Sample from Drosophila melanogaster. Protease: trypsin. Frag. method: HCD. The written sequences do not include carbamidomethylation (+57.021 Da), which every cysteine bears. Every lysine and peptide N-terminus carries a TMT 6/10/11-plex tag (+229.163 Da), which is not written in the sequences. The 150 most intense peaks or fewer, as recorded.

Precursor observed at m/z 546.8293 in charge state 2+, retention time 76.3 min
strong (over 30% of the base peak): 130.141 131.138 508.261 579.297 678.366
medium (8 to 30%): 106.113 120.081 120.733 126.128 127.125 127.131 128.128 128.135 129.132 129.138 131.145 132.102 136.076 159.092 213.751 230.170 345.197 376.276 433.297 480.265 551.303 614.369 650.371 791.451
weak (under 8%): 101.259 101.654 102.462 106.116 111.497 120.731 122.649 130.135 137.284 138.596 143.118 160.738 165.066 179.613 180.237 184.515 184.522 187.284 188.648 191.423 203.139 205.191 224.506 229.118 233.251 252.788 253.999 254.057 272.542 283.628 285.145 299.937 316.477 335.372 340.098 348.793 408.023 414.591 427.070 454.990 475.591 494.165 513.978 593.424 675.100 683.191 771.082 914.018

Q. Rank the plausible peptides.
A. DYAVLVAL, 0.99

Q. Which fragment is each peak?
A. y1 at 132.102 | y2 at 203.139 | b1 at 345.197 | b2 at 508.261 | b3 at 579.297 | b4 at 678.366 | b5 at 791.451 | a2 at 480.265 | a3 at 551.303 | a4 at 650.371 | Y immonium at 136.076 | tag ion at 230.170 | reporter ion at 126.128 | reporter ion at 127.125 | reporter ion at 127.131 | reporter ion at 128.128 | reporter ion at 128.135 | reporter ion at 129.132 | reporter ion at 129.138 | reporter ion at 130.135 | reporter ion at 130.141 | reporter ion at 131.138 | reporter ion at 131.145

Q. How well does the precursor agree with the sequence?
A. The error is +1.0 ppm, given a calculated m/z of 546.8288.